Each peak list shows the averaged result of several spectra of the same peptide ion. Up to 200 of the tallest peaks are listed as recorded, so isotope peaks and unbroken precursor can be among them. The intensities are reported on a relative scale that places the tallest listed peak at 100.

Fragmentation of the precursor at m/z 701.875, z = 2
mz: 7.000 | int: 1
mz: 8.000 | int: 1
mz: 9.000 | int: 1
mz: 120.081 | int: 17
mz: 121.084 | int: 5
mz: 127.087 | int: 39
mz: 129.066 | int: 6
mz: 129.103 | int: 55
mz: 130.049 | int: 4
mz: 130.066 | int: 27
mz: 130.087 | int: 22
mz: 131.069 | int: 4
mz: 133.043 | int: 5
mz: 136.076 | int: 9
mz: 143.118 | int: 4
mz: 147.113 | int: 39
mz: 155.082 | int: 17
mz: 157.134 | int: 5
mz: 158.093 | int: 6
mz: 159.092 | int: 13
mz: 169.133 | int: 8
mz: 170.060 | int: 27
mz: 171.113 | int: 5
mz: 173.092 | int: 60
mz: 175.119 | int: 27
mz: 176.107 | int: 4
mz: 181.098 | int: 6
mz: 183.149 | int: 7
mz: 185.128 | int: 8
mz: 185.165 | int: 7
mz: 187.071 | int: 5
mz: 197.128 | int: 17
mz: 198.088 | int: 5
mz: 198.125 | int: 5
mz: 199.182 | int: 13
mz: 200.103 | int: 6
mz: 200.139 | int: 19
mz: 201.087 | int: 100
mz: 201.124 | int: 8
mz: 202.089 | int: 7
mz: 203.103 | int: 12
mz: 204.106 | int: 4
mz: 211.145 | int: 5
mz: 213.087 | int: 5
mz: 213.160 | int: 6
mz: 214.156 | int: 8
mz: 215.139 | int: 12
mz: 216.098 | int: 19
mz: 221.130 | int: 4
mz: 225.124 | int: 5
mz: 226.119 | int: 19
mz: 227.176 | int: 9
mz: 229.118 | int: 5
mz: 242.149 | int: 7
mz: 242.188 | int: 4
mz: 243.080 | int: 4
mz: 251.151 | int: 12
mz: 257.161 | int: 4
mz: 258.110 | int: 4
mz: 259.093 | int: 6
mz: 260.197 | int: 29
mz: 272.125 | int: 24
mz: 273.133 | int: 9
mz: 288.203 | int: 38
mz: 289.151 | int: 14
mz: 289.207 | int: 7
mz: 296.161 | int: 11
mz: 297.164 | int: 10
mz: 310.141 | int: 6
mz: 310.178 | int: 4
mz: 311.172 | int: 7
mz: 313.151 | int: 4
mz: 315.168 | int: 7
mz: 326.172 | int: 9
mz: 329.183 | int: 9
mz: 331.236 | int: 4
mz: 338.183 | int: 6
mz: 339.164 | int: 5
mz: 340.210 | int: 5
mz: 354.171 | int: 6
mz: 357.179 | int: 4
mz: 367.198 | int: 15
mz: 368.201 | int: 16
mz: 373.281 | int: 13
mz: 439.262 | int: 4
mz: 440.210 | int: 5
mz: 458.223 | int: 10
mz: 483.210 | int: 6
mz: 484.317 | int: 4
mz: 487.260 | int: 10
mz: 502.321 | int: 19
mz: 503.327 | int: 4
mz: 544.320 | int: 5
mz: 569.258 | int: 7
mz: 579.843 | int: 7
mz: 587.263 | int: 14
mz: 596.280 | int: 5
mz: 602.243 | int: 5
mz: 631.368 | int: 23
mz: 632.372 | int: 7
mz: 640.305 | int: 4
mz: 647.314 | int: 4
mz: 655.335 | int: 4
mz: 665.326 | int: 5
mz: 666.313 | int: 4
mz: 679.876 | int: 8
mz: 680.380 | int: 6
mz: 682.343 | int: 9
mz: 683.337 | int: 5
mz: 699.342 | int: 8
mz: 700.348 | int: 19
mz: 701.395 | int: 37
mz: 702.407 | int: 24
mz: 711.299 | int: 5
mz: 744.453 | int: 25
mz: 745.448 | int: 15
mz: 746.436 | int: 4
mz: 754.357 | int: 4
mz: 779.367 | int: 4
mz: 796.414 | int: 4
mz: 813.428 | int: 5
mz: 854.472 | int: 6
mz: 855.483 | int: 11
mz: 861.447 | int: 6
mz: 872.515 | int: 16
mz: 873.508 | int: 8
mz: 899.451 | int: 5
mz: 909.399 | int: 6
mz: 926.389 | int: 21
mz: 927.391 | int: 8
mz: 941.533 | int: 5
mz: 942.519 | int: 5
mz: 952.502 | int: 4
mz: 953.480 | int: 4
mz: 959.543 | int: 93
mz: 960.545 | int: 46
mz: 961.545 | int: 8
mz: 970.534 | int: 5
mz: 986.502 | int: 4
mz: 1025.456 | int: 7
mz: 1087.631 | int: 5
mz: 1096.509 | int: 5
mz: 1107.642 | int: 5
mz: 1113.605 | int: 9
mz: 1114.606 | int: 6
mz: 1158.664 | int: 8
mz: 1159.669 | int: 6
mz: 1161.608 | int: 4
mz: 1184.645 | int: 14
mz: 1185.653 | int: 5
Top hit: AE[Carboxy]AKSQLEEIIK [secure]
Modified residues: carboxylation on E2
Formula: C60H103N15O23
Explained intensity: 30%
Backbone bonds with an ion: 10 of 11
From protein: Universal stress protein F (uspF, P37903)
Location: 66-77
Taxon: Escherichia coli
Stretches of unproven order: A1-E2
Ion assignments: 129.103 is y1-H2O+, 130.087 is y1-NH3+, 147.113 is y1+, 242.188 is y2-H2O+, 260.197 is y2+, 311.172 is int SQL-H2O, 329.183 is int SQL, 373.281 is y3+, 458.223 is int SQLE, 484.317 is y4-H2O+, 502.321 is y4+, 503.327 is y4+ isotope, 544.320 is y9++, 579.843 is y10++, 631.368 is y5+, 632.372 is y5+ isotope, 744.453 is y6+, 745.448 is y6+ isotope, 855.483 is y7-NH3+, 872.515 is y7+, 873.508 is y7+ isotope, 941.533 is y8-H2O+, 942.519 is y8-NH3+, 959.543 is y8+, 960.545 is y8+ isotope, 961.545 is y8+ 2nd isotope, 1087.631 is y9+, 1158.664 is y10+, 1159.669 is y10+ isotope

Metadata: This one is from Escherichia coli. MS2 fragmentation method: HCD.